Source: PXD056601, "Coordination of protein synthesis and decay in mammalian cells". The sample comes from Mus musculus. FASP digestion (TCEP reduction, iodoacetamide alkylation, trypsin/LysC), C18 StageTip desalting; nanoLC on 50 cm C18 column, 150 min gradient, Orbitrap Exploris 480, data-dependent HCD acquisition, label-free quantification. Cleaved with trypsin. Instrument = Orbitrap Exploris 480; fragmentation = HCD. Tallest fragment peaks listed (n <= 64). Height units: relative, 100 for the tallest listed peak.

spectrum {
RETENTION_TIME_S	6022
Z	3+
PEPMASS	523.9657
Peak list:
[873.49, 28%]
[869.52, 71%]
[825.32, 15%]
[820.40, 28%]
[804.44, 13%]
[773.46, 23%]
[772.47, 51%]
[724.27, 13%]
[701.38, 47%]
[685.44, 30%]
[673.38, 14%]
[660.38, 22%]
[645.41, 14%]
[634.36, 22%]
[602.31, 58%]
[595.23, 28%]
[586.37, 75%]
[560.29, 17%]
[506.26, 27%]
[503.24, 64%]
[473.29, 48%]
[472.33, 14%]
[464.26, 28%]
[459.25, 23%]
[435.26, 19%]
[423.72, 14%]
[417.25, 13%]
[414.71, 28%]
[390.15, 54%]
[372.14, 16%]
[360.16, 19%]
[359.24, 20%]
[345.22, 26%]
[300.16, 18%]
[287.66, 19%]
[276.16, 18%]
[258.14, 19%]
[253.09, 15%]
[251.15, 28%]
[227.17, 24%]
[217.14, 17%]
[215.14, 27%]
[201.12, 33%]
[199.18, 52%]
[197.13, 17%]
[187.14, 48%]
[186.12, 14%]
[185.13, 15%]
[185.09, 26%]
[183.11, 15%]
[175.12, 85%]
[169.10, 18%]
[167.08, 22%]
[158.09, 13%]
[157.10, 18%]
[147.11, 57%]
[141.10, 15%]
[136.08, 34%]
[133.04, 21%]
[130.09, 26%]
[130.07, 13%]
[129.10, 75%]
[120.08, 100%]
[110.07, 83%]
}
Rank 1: DHHLVVPSVLQGLR
Confidence in the match: very high
Other contenders: none
Calculated mass: 1568.8787 Da | Precursor mass error: -2.2 ppm | Matched intensity: 39% | Backbone bonds with an ion: 11 of 13 | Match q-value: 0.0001 | Protein's organism: Mus musculus
Marked peaks: 175.12: y1 | 110.07: imm H | 586.37: y5 | 869.52: y8 | 503.24: b4 | 602.31: b5 | 390.15: b3 | 772.47: y7 | 473.29: y4 | 701.38: b6 | 685.44: y6 | 345.22: y3 | 435.26: y8^2 | 372.14: b3-18 | 253.09: b2 | 673.38: a6 | 158.09: y1-17